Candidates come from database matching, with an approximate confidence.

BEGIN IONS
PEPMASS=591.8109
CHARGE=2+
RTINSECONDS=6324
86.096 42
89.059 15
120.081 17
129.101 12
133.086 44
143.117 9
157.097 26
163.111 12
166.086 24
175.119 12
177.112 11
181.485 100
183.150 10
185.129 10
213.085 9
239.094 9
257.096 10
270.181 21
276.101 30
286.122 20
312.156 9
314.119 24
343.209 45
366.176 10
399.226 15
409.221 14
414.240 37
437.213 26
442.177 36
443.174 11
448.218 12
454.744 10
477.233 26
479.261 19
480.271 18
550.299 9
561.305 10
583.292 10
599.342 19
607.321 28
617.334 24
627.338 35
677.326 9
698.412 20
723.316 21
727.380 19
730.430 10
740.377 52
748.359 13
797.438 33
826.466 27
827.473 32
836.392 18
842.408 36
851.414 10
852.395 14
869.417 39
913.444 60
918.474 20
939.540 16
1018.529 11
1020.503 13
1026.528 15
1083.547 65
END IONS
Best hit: VGLADLHPDVF, probability 99%
Modified residues: none; Elemental formula: C55H83N13O16; Matched intensity: 31%; Cleavages seen: 8 of 10; From protein: Large ribosomal subunit protein uL4m (MRPL4, Q9BYD3); Location: 77-87; Protein's organism: Homo sapiens
What each peak is: 166.086 is y1+, 477.233 is y4+, 727.380 is y6+, 842.408 is y7+, 913.444 is y8+, 1026.528 is y9+, 1083.547 is y10+, 157.097 is b2+, 270.181 is b3+, 918.474 is b9+, 448.218 is y8-H2O++, 129.101 is a2+, 583.292 is precursor-NH3++, 312.156 is int(PDV), 366.176 is int(DLH), 437.213 is int(ADLH), 86.096 is imm. L/I, 120.081 is imm. F

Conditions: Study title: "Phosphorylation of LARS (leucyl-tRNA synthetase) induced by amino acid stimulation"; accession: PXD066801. The sample comes from Homo sapiens. Experimental condition: strain: HEK293T; material: cells; genotype: overexpression of FLAG-tagged LARS; extract: anti-FLAG affinity purification, in-gel digest of LARS band. Proteins were subjected to digestion with trypsin. The mass spectrometer was Orbitrap Eclipse.